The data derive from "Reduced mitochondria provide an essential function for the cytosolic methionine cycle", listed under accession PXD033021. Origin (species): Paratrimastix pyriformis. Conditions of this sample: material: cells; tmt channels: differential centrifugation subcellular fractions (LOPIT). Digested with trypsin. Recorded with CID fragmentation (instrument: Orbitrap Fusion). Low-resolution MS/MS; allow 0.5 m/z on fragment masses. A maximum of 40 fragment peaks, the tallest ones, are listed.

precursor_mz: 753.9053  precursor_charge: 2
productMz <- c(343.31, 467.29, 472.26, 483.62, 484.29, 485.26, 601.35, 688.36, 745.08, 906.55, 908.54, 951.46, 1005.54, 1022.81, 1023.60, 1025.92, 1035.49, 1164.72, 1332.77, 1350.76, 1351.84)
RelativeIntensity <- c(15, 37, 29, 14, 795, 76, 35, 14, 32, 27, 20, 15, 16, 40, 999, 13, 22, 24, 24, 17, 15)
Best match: (tmt)-LEESGYDPLVR - 0.99
Modified residues: a TMT 6/10/11-plex tag on the N-terminus
Calculated monoisotopic mass: 1505.7929 Da
Precursor error: +2.1 ppm
Explained intensity: 95%
Backbone bonds with an ion: 7 of 10
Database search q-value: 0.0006
Neutral mass: 1505.796 Da
Order not fixed by the main ion series: G5-Y6, P8-V10
Peak assignments:
484.29  y4
906.55  y8
1035.49  y9
1164.72  y10
343.31  b1
472.26  b2
601.35  b3
688.36  b4
908.54  b6
1023.60  b7
1332.77  b10
467.29  y4-NH3
1005.54  b7-H2O
745.08  parent-H2O^2+
485.26  y4 isotope